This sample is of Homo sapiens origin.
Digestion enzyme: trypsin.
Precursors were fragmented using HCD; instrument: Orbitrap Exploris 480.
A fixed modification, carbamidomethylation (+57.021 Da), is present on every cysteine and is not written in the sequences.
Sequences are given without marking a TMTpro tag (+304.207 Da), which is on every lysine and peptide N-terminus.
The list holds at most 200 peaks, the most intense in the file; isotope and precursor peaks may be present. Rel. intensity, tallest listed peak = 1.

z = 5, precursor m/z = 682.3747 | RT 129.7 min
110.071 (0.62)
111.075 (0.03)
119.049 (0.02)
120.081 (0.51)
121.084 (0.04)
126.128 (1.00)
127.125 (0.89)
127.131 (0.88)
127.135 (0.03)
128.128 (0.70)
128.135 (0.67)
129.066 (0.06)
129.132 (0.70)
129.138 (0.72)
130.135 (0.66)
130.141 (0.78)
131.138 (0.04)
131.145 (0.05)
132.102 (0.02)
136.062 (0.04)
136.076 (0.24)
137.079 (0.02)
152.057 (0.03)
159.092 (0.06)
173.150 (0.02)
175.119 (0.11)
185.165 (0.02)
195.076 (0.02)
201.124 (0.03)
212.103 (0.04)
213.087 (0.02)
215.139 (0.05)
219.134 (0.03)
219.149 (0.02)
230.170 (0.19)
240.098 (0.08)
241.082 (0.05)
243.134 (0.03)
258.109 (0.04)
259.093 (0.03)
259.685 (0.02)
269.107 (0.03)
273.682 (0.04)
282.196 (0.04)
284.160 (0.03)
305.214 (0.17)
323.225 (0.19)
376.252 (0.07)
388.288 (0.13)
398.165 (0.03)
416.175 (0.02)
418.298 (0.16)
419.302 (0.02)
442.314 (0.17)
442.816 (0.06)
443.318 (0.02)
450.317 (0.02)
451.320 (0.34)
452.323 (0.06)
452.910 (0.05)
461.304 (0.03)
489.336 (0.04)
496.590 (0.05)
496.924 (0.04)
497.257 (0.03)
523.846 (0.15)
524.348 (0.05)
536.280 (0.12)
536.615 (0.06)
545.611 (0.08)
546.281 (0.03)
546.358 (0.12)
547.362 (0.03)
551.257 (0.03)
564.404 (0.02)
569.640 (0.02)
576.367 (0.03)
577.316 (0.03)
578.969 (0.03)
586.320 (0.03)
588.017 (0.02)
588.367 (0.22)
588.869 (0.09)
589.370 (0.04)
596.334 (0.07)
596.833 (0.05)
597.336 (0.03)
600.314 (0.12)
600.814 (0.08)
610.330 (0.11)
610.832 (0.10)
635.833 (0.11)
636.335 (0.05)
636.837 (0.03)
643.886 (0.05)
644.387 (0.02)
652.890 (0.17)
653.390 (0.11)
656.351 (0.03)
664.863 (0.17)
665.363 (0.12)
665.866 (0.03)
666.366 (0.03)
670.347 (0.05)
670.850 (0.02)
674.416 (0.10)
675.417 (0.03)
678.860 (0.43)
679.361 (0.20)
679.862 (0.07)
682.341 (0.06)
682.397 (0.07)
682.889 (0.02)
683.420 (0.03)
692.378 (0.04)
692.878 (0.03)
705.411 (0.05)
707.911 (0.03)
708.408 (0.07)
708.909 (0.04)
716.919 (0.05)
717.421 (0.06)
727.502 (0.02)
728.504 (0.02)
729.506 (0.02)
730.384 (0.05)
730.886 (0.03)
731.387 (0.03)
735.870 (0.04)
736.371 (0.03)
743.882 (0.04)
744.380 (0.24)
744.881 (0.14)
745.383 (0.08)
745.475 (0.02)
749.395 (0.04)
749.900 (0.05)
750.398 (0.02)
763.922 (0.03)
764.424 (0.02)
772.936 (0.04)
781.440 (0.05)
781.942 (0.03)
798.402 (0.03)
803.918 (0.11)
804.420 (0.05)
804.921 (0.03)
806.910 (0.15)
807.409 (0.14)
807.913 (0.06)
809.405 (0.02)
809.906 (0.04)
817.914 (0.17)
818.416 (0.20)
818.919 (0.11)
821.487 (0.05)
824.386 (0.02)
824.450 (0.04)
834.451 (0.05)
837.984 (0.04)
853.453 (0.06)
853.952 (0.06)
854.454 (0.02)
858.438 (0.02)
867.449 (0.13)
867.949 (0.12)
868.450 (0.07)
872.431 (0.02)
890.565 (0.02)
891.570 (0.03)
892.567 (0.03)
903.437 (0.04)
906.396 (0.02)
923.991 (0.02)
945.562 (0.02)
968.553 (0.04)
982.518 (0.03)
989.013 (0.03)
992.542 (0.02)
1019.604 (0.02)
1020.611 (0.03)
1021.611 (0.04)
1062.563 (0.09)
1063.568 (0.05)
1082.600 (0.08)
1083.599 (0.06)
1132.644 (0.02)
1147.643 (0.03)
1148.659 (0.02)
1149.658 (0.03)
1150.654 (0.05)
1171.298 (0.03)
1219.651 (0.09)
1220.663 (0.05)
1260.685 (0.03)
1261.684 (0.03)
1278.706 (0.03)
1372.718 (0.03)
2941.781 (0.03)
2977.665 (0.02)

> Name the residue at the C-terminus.
K = lysine.

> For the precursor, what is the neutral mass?
By the relation M = (m/z − 1.00728) × 5, M is 3406.837 Da.

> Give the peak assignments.
y1: 451.320
y2²⁺: 442.314
y3²⁺: 523.846
y4²⁺: 588.367
y5²⁺: 652.890
y6²⁺: 716.919
y7²⁺: 781.440
y8²⁺: 837.984
b1: 418.298
b2: 546.358
b3: 674.416
b4: 821.487
b5: 968.553
b6: 1082.600
b7: 1219.651
b7²⁺: 610.330
b8²⁺: 678.860
b8³⁺: 452.910
b9²⁺: 744.380
b9³⁺: 496.590
b10²⁺: 817.914
b10³⁺: 545.611
b11²⁺: 867.449
b12²⁺: 923.991
y5-H2O²⁺: 643.886
y6-H2O²⁺: 707.911
y6-NH3²⁺: 708.408
b8-NH3²⁺: 670.347
b9-NH3²⁺: 735.870
b10-NH3²⁺: 809.405
b11-H2O²⁺: 858.438
int LE-CO: 215.139
int EQ-H2O: 240.098
int EE-H2O: 241.082
int LE: 243.134
int EQ: 258.109
int EE: 259.093
int HM: 269.107
int HMF: 416.175
int EEYK: 854.454
imm. H: 110.071
imm. F: 120.081
imm. Y: 136.076
tag ion: 305.214
tag reporter: 126.128
tag reporter: 127.125
tag reporter: 127.131
tag reporter: 127.135
tag reporter: 128.128
tag reporter: 128.135
tag reporter: 129.132
tag reporter: 129.138
tag reporter: 130.135
tag reporter: 130.141
tag reporter: 131.138
tag reporter: 131.145
imm. H isotope: 111.075
imm. F isotope: 121.084
imm. Y isotope: 137.079
b1 isotope: 419.302
y2²⁺ isotope: 442.816
y2²⁺ 2nd isotope: 443.318
y1 isotope: 452.323
b9³⁺ isotope: 496.924
b9³⁺ 2nd isotope: 497.257
y3²⁺ isotope: 524.348
b2 isotope: 547.362
y4²⁺ isotope: 588.869
y4²⁺ 2nd isotope: 589.370
b7²⁺ isotope: 610.832
y5-H2O²⁺ isotope: 644.387
y5²⁺ isotope: 653.390
b8-NH3²⁺ isotope: 670.850
b3 isotope: 675.417
b8²⁺ isotope: 679.361
b8²⁺ 2nd isotope: 679.862
y6-NH3²⁺ isotope: 708.909
y6²⁺ isotope: 717.421
b9-NH3²⁺ isotope: 736.371
b9²⁺ isotope: 744.881
b9²⁺ 2nd isotope: 745.383
y7²⁺ isotope: 781.942
b10-NH3²⁺ isotope: 809.906
b10²⁺ isotope: 818.416
b10²⁺ 2nd isotope: 818.919
b11²⁺ isotope: 867.949
b11²⁺ 2nd isotope: 868.450
b6 isotope: 1083.599
b7 isotope: 1220.663

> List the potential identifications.
LQQFFNHHMFVLEQEEYKK
Certainty: very strong, 99%
Could also be: none

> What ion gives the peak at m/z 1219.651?
m/z: 1219.651 | Ion: b7 | Description: the first 7 residues (LQQFFNH), charge 1+

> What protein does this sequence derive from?
Myosin-2 (MYH2, Q9UKX2), residues 488 to 506; number of other genes with the same peptide: 7.

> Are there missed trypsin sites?
1 in total, after K18.

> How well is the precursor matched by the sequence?
The mass error is +1.6 ppm, as the calculated m/z is 682.3736.